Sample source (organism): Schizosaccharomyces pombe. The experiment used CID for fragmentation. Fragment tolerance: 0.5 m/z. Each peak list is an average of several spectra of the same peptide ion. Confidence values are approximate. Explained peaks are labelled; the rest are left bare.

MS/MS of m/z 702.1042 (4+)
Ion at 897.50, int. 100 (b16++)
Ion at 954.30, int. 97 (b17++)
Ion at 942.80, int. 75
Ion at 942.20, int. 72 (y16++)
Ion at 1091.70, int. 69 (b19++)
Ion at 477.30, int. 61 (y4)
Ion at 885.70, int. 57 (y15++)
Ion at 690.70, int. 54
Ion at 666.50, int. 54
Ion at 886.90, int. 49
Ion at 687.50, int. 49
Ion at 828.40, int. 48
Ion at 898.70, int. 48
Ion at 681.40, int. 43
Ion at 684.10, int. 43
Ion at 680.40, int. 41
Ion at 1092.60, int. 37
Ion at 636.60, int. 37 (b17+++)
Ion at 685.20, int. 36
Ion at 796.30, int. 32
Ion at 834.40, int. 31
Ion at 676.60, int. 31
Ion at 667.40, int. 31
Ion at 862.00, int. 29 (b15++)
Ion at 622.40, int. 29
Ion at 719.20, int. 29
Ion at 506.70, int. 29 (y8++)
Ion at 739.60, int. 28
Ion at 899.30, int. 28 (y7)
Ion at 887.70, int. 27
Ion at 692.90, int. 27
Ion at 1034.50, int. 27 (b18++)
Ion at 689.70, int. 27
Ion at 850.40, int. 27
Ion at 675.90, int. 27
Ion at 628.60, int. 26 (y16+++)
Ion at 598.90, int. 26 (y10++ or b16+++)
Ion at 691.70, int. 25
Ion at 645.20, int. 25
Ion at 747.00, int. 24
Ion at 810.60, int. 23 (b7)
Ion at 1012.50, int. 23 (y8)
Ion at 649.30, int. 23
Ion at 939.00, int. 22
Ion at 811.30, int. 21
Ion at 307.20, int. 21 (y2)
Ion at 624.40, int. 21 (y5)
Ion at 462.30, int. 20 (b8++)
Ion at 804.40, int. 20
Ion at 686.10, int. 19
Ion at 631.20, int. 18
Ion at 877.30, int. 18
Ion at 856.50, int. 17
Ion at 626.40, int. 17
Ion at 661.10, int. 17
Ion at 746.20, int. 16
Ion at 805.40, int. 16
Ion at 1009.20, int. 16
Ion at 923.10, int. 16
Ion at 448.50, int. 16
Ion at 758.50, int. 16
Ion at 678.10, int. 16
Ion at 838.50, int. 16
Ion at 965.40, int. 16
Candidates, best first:
#1 DLKPENILLDYTGHIALC(+57.02)DFGLC(+57.02)K	almost certain, 99%
Modifications: carbamidomethylation on C18 and carbamidomethylation on C23
Molecular formula: C125H197N31O38S2
Calculated mass: 2804.3877 Da
Share of listed intensity explained: 36%
Taxon: Schizosaccharomyces pombe
Order taken from the database: D1-I7, D10-I15, G21-L22, C23-K24